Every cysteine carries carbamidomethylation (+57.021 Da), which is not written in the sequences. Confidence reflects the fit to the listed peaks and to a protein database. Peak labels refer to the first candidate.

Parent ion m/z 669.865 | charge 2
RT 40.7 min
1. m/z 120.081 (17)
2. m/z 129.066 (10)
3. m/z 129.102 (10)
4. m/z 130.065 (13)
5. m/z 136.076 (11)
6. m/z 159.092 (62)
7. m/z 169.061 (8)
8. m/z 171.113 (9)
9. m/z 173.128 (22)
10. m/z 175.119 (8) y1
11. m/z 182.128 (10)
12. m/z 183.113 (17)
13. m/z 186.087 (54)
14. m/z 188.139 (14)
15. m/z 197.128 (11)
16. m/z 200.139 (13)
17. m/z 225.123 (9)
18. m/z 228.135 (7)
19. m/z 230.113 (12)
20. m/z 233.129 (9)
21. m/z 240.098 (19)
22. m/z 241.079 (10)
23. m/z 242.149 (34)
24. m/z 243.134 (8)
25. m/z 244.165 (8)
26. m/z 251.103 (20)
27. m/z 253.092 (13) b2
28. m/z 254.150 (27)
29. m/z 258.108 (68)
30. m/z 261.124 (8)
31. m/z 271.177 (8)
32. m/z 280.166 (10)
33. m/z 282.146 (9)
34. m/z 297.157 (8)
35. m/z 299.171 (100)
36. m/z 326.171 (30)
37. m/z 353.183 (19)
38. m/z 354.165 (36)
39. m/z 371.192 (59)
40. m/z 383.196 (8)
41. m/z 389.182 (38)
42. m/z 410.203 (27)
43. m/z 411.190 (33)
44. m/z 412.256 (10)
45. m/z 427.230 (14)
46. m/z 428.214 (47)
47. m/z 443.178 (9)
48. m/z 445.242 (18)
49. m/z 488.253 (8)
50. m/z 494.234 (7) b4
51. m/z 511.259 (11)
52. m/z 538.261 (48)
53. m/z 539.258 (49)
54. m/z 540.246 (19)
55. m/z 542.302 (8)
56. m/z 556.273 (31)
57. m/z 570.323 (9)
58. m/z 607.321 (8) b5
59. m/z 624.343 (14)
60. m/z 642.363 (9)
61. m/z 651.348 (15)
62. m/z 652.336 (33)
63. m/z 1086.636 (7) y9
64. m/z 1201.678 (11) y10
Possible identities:
1. HDQLLMLIAER: 90%
PTMs: none | Molecular formula: C58H99N17O17S | Calculated monoisotopic mass: 1337.7126 Da | Share of listed intensity explained: 4% | Bonds covered: 5 of 10 | Precursor neutral mass: 1337.715 Da | Residues the ladder does not order: Q3-L4, M6-E10

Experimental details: Organisms in this study: Escherichia coli and Saccharomyces cerevisiae. Sample conditions: material: recombinant Trx-Pol32 RBM (aa 248-264) fusion protein expressed in E. coli; treatment: in vitro kinase reaction with TAP-tagged Cdc7. Protein digestion was performed with trypsin. The peptide ions were fragmented by HCD; the mass spectrometer was Orbitrap Exploris 480.